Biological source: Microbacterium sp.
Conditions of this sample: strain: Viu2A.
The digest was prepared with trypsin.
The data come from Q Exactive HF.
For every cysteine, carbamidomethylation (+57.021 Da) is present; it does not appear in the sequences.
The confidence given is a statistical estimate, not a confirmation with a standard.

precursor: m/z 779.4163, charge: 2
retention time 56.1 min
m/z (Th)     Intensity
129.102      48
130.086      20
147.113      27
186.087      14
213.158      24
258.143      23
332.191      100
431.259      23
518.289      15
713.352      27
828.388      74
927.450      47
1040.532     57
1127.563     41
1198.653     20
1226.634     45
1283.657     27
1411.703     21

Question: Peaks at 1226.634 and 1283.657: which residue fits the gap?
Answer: The difference is 57.023, which corresponds to glycine (G), residue mass 57.021.

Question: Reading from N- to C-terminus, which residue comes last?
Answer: Lysine, K.

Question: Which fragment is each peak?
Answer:
* 147.11 = y1
* 332.19 = y3
* 431.26 = y4
* 518.29 = y5
* 713.35 = b6
* 828.39 = b7
* 927.45 = b8
* 1040.53 = b9
* 1127.56 = b10
* 1226.63 = b11
* 1283.66 = b12
* 1411.70 = b13
* 129.10 = y1-H2O
* 130.09 = y1-NH3
* 258.14 = y2-NH3
* 186.09 = int(GQ)
* 213.16 = int(VL)

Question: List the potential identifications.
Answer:
1) RVENVDDVLSVGQK, probability 99%